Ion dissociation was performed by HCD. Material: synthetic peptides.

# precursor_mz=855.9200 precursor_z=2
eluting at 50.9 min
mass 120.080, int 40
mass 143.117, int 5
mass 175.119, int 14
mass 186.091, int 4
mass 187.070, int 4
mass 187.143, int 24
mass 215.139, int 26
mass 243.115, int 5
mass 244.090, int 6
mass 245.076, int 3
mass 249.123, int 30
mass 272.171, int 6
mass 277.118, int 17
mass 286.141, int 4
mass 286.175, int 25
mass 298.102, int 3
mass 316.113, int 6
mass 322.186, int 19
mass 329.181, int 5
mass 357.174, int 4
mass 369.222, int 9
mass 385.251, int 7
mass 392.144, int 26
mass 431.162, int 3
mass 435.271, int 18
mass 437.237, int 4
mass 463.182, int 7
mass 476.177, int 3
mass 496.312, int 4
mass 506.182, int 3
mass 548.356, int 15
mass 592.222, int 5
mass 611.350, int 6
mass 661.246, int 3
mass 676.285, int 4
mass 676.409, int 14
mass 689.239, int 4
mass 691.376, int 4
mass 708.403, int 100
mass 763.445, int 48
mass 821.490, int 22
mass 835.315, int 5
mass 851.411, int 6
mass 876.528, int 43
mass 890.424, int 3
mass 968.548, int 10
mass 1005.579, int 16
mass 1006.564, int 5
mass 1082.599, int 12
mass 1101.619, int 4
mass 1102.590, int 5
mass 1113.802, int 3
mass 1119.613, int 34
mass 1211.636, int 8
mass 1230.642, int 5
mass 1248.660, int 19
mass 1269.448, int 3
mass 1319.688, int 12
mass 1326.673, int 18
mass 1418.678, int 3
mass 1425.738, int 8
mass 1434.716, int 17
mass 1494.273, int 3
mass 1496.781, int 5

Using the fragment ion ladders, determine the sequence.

Precursor m/z = 855.9200, charge = 2+, neutral mass = 1709.825 Da.

With water plus a proton (19.018) as the starting point, the y ladder from the C-terminus reads:
y1 175.119: +156.101 = R
y2 322.186: +147.067 = F
y3 435.271: +113.085 = L/I
y4 548.356: +113.085 = L/I
y5 676.409: +128.053 = Q
y6 763.445: +87.036 = S
y7 876.528: +113.083 = L/I
y8 1005.579: +129.051 = E
y9 1119.613: +114.034 = N
y10 1248.660: +129.047 = E
y11 1319.688: +71.028 = A
y12 1434.716: +115.028 = D
Last y ion to whole peptide (MH+): 276.12 = a gap (could be E + F, in either order)

b ladder, read from the N-terminal end, beginning with a proton (1.007):
b2 277.118: +276.111 = a gap (could be E + F, in either order)
b3 392.144: +115.026 = D
b4 463.182: +71.038 = A
b5 592.222: +129.040 = E
b7 835.315: +243.093 = a gap (could be D + Q, or E + N, or G + W, in either order)

Putting the steps together: [276.111 Da]DAENELSQLLFR. This is not a full sequence. L = Leu or Ile.

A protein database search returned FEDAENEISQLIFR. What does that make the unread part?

276.111 = FE (calculated 276.111)
Its calculated mass is 1709.826 Da, and the precursor gives 1709.825.

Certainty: almost certain, 99%
Assigned peaks: y6 (763.445), y7 (876.528), immonium F (120.080), y9 (1119.613), a2 (249.123), b3 (392.144), y2 (322.186), y10 (1248.660), y3 (435.271), y12 (1434.716), b2 (277.118), y8 (1005.579), y4 (548.356), y5 (676.409), y1 (175.119), y11 (1319.688), b4 (463.182), internal-EN (244.090), internal-EDA (316.113), y9-17 (1102.590), b7 (835.315), b5 (592.222), internal-ISQ (329.181), y10-18 (1230.642), b6-17 (689.239), internal-NEI (357.174), y9-18 (1101.619), internal-DA (187.070), internal-ED (245.076), internal-EDA-18 (298.102)